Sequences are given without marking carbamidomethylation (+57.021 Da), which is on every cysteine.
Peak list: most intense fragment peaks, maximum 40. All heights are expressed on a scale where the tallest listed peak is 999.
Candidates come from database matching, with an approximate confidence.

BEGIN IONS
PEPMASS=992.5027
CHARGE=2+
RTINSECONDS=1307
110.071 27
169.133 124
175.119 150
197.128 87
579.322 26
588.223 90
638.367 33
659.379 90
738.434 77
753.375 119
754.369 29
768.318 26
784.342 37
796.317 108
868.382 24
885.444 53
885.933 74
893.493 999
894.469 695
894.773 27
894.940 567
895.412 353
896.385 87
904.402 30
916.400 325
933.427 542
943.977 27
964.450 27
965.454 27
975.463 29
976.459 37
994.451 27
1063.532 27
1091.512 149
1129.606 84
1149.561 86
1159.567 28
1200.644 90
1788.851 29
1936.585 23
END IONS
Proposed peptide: PVPSSSGGDAHVPHGSQVIR
Confidence: 90%
Chemical formula: C84H134N28O28
Backbone bonds with an ion: 7 of 19
From protein: Presequence protease, mitochondrial (PITRM1, Q5JRX3)
Position in protein: 821-840
Measured neutral mass: 1982.991 Da
Assigned peaks:
110.07,imm(H)
169.13,a2
175.12,y1
197.13,b2
659.38,y6
784.34,b9
885.44,y18-H2O++
885.93,y18-NH3++
893.49,y8
943.98,y19++
1091.51,b12
1129.61,y10
1200.64,y11

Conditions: Organism(s): Homo sapiens. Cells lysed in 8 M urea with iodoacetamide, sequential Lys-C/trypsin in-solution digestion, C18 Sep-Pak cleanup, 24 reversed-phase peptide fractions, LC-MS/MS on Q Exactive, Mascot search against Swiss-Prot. Sample details: run type: fraction series; strain: MHCC97H; material: cells; health: hepatocellular carcinoma; method: Q Exactive, data-dependent LC-MS/MS. Note that fragmentation was by HCD.